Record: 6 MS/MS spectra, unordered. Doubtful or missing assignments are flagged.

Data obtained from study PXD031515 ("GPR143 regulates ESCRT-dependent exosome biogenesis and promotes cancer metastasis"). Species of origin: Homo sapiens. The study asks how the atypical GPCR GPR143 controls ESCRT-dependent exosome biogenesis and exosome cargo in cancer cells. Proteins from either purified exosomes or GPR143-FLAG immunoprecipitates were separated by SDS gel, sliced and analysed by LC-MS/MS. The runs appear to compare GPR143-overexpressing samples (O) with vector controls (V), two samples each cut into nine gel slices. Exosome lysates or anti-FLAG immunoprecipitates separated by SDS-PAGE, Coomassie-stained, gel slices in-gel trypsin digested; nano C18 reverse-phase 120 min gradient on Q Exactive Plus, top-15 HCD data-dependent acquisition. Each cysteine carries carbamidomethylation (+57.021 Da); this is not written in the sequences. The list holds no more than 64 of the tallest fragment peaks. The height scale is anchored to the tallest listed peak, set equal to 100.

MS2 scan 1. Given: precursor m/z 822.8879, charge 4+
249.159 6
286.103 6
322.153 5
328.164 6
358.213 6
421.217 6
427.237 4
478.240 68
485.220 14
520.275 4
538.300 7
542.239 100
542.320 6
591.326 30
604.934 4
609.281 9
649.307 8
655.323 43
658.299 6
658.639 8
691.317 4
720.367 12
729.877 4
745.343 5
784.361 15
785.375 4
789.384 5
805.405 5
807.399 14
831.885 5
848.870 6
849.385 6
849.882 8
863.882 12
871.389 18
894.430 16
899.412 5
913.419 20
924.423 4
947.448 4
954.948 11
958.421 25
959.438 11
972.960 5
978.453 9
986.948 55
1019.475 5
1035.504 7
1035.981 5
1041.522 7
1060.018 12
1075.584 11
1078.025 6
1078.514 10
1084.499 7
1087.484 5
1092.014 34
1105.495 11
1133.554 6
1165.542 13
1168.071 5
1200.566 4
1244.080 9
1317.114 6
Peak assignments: 322.153 is y2 +M(+15.99)R, 485.220 is y3 +Y, 542.239 is y4 +G, 655.323 is y5 +L, 328.164 is y5++, 784.361 is y6 +E, 871.389 is y7 +S, 958.421 is y8 +S, 1105.495 is y9 +F, 520.275 is b4, 924.423 is b7 +QM(+15.99)E, 1087.484 is b8 +Y, 863.882 is b13++, 913.419 is b14++ +V, 609.281 is b14+++, 986.948 is b15++ +F, 1035.504 is b16++ +P, 1092.014 is b17++ +L, 1165.542 is b18++ +F, 1317.114 is b21++ +SSE, 421.217 is y3-CH4SO, 478.240 is y4-CH4SO, 591.326 is y5-CH4SO, 720.367 is y6-CH4SO, 807.399 is y7-CH4SO, 894.430 is y8-CH4SO, 1200.566 is y10-H2O, 649.307 is y11-H2O++, 978.453 is b15-NH3++, 1244.080 is b20-NH3++, 249.159 is a2, 358.213 is int FPL, 785.375 is y6 isotope, 959.438 is y8 isotope
Best candidate: IYKDQM(+15.99)EYM(+15.99)LQNHVFPLFSSELGYM(+15.99)R selected as M+1 - 99%
Backbone bonds with an ion: 15 of 25

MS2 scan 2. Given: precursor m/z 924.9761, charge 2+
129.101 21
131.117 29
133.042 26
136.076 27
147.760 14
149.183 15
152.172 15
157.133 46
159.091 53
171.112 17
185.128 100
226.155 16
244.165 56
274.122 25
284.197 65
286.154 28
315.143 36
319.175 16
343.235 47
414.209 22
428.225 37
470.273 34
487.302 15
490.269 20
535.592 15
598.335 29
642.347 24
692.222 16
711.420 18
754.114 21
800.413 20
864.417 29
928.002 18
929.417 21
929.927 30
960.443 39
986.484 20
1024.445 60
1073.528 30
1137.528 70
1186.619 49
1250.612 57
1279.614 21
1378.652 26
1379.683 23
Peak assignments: 343.235 is y3 +PVK, 490.269 is y4 +M(+15.99), 864.417 is y8, 1024.445 is y9 +C, 1137.528 is y10 +L, 1250.612 is y11 +L, 185.128 is b2 +AI, 284.197 is b3 +V, 470.273 is b4 +W, 598.335 is b5 +Q, 711.420 is b6 +L, 129.101 is y1-H2O, 642.347 is y6-CH4SO, 800.413 is y8-CH4SO, 960.443 is y9-CH4SO, 1073.528 is y10-CH4SO, 1186.619 is y11-CH4SO, 157.133 is a2, 274.122 is int LC, 286.154 is int VW, 315.143 is int WQ, 414.209 is int VWQ, 428.225 is int WQL, 133.042 is imm. C(cam), 159.091 is imm. W
Best candidate: AIVWQLLCSATDM(+15.99)PVK selected as M+1 - 98%
Backbone bonds with an ion: 9 of 15

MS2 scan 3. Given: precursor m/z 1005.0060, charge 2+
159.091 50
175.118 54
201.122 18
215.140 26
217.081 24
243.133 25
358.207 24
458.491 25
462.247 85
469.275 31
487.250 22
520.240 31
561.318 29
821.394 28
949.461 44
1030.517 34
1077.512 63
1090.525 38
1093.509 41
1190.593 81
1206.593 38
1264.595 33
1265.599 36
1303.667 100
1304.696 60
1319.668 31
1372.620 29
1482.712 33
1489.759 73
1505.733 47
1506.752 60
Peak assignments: 175.118 is y1 +R, 462.247 is y3 +TW, 561.318 is y4 +V, 821.394 is y6 +EM, 949.461 is y7 +Q, 1077.512 is y8 +Q, 1190.593 is y9 +L, 1303.667 is y10 +L, 1489.759 is y11 +W, 520.240 is b5, 201.122 is int VT, 159.091 is imm. W
Best candidate: TASM(+15.99)LWLLQQEMVTWR - 99%
Precursor mass error: +3.2 ppm | Backbone bonds with an ion: 9 of 15

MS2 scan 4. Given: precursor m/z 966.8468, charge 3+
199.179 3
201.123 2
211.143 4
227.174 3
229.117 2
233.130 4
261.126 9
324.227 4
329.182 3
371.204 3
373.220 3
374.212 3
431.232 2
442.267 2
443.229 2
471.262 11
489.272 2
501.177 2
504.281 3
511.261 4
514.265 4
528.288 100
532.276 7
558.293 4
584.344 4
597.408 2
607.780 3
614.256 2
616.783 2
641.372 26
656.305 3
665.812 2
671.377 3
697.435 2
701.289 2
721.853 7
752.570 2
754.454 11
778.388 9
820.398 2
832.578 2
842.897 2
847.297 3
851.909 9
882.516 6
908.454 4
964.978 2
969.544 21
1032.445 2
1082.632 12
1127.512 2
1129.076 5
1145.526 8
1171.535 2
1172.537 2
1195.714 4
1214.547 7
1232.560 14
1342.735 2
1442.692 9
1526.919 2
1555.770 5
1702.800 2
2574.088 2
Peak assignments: 431.232 is y3 +QQR, 528.288 is y4 +P, 641.372 is y5 +L, 754.454 is y6 +L, 882.516 is y7 +Q, 969.544 is y8 +S, 1082.632 is y9 +L, 1195.714 is y10 +I, 1342.735 is y11 +M(+15.99), 261.126 is b2 +YP, 532.276 is b5 +ASL, 1032.445 is b9, 1145.526 is b10 +L, 1232.560 is b11 +S, 1442.692 is b13 +PL, 1555.770 is b14 +L, 1702.800 is b15 +M(+15.99), 511.261 is y4-NH3, 514.265 is b5-H2O, 1127.512 is b10-H2O, 1214.547 is b11-H2O, 233.130 is a2, 504.281 is a5, 199.179 is int LL-CO, 201.123 is int SL, 211.143 is int LP, 227.174 is int LL, 324.227 is int PLL, 329.182 is int LSQ, 374.212 is int LLM(+15.99), 442.267 is int ILSQ, 471.262 is int PLLM(+15.99), 501.177 is int PNCE, 584.344 is int PLLM(+15.99)I, 614.256 is int PNCEL, 697.435 is int PLLM(+15.99)IL, 701.289 is int PNCELS
Best candidate: YPASLPNCELSPLLM(+15.99)ILSQLLPQQR selected as M+1 - 95%
Backbone bonds with an ion: 15 of 24

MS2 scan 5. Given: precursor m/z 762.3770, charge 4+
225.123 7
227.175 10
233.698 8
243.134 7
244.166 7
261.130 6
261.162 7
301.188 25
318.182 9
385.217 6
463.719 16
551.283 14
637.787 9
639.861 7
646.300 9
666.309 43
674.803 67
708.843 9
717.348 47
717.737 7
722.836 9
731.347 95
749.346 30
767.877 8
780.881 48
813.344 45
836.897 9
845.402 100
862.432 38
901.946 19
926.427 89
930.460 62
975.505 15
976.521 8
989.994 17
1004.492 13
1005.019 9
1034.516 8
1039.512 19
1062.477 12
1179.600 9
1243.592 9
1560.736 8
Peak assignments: 244.166 is y2 +PK, 301.188 is y3 +G, 551.283 is y5 +SY, 666.309 is y6 +D, 813.344 is y7 +M(+15.99), 926.427 is y8 +L, 463.719 is y8++, 1039.512 is y9 +I, 1243.592 is y11 +GF, 1062.477 is b9, 646.300 is b11++ +TQ, 674.803 is b12++ +G, 731.347 is b13++ +L, 780.881 is b14++ +V, 845.402 is b15++ +E, 901.946 is b16++ +L, 930.460 is b17++ +G, 749.346 is y7-CH4SO, 862.432 is y8-CH4SO, 975.505 is y9-CH4SO, 1179.600 is y11-CH4SO, 637.787 is b11-NH3++, 722.836 is b13-NH3++, 836.897 is b15-NH3++, 225.123 is int EL-H2O, 227.175 is int IL, 243.134 is int EL, 261.130 is int LM(+15.99), 261.162 is int FI, 318.182 is int LGF, 976.521 is y9-CH4SO isotope
Best candidate: NSVHSWDHVTQGLVELGFILM(+15.99)DSYGPK selected as M+1 - 99%
Backbone bonds with an ion: 15 of 26

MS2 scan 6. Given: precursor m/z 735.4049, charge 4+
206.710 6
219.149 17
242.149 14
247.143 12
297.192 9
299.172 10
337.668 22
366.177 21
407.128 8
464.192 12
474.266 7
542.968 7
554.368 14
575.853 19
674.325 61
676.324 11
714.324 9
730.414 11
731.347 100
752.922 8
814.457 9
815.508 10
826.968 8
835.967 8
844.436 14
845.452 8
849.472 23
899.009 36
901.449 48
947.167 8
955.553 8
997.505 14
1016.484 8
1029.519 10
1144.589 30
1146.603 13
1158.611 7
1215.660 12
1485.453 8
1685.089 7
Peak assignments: -
Best candidate: not identified